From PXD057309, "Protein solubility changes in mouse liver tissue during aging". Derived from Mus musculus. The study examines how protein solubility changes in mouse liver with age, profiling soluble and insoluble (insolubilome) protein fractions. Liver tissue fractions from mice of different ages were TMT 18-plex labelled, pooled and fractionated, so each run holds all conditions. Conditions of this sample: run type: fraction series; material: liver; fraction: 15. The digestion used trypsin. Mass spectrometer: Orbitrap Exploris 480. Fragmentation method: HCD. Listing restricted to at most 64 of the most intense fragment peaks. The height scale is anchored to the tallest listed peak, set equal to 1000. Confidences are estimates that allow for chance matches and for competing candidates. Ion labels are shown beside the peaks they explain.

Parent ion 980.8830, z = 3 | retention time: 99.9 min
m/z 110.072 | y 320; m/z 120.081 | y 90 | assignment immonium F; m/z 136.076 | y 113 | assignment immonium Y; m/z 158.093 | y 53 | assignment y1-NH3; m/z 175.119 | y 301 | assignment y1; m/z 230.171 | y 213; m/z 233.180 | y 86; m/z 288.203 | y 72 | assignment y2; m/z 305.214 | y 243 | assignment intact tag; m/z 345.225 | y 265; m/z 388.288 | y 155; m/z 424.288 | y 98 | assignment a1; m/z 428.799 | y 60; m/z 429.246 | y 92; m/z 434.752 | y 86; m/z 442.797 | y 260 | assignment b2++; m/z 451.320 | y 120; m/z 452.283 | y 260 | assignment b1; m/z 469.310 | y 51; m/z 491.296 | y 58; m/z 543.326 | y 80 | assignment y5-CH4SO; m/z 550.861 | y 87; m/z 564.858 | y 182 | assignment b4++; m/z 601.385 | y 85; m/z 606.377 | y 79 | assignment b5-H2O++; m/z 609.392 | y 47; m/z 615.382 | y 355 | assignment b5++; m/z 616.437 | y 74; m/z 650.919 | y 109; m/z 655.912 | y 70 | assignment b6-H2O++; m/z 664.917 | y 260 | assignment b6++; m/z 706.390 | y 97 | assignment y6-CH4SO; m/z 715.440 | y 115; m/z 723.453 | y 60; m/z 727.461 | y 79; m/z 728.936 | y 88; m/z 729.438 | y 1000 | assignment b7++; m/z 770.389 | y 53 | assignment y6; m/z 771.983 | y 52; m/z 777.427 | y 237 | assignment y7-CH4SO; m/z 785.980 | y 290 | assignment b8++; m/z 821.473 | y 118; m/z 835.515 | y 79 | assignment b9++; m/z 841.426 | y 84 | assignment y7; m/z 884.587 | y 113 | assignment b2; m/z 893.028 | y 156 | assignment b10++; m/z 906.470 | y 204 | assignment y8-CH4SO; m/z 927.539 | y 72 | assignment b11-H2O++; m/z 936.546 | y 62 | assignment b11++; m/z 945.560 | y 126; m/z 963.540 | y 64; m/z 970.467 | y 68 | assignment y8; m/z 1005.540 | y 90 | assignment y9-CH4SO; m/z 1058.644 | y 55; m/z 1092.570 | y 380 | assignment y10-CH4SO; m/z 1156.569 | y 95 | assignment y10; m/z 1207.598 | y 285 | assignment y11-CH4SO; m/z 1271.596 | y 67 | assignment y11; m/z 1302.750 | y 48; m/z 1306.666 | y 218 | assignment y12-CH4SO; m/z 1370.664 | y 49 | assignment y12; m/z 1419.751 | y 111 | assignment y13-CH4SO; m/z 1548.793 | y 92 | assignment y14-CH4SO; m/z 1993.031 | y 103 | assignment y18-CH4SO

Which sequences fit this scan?
- (tmtpro)-FK(tmtpro)PFTVEIVDSVEAYATM(ox)LR - strong

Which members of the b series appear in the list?
b1, b2, b4, b5, b6, b7, b8, b9, b10 and b11.

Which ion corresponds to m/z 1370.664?
m/z 1370.664 corresponds to y12, i.e. the last 12 residues (VDSVEAYATMLR), charge 1+.